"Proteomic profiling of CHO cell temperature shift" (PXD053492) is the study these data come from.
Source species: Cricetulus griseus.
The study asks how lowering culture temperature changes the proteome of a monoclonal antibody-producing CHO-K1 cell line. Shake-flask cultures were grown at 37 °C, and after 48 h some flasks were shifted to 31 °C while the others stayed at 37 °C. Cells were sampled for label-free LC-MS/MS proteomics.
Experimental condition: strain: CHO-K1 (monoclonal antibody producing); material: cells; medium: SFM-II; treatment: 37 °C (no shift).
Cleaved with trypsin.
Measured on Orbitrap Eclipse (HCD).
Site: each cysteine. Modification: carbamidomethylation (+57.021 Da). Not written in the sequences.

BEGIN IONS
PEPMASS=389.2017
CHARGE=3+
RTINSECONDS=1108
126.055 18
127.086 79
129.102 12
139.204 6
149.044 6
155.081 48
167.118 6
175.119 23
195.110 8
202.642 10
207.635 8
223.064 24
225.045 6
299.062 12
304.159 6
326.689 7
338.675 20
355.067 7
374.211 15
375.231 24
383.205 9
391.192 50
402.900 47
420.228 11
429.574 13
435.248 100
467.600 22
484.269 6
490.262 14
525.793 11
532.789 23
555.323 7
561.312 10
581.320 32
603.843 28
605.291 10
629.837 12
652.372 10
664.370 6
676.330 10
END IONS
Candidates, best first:
- RKFEDVSER (very strong)
Elemental formula: C49H80N16O17; Calculated mass: 1164.5887 Da; Mass error: -4.7 ppm; Share of listed intensity explained: 21%; Backbone bonds with an ion: 5 of 8; Protein match: Glutathione synthetase (Gss, G3HAP7)
Peak annotations:
* 391.192 = y3+
* 175.119 = y1+
* 338.675 = b5++
* 490.262 = y4+
* 561.312 = b4+
* 676.330 = b5+
* 605.291 = y5+
* 383.205 = parent-H2O+++
* 207.635 = b3-H2O++
* 304.159 = y2+